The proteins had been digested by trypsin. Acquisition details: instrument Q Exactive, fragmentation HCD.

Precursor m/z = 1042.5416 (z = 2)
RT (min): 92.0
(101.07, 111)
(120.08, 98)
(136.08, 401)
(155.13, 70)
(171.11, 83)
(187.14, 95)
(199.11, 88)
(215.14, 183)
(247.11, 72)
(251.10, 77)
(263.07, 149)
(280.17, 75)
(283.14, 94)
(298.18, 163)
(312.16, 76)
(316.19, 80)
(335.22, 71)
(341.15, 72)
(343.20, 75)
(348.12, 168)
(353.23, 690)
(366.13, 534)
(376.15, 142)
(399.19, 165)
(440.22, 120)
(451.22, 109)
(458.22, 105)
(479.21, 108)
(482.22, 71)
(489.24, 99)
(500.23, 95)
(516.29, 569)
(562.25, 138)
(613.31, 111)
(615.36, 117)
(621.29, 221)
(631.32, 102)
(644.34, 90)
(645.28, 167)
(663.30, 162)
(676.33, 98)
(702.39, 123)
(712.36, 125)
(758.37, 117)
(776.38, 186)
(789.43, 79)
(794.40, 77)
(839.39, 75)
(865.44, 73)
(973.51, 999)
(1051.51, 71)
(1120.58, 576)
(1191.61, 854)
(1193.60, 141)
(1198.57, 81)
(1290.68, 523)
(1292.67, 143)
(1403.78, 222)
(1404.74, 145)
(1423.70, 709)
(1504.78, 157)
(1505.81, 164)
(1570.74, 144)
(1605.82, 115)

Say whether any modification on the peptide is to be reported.
Yes, this peptide has a heavy SILAC label on K19.

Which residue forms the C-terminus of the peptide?
The residue is lysine (K).

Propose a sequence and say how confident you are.
YSDLTTLVAFPSSSVYPTK(+8) (confident)

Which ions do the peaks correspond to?
120.08,imm. F
136.08,imm. Y
155.13,y1
171.11,int(VA)
187.14,int(LT-CO)
199.11,int(PT)
215.14,int(LT)
251.10,b2
298.18,int(LTT-H2O)
316.19,int(LTT)
335.22,y3-H2O
348.12,b3-H2O
353.23,y3
366.13,b3
451.22,a4
458.22,int(PSSSV)
479.21,b4
516.29,y4
562.25,b5-H2O
615.36,y5
621.29,int(PSSSVY)
663.30,b6-H2O
702.39,y6
776.38,b7-H2O
789.43,y7
794.40,b7
973.51,y9
1120.58,y10
1191.61,y11
1290.68,y12
1403.78,y13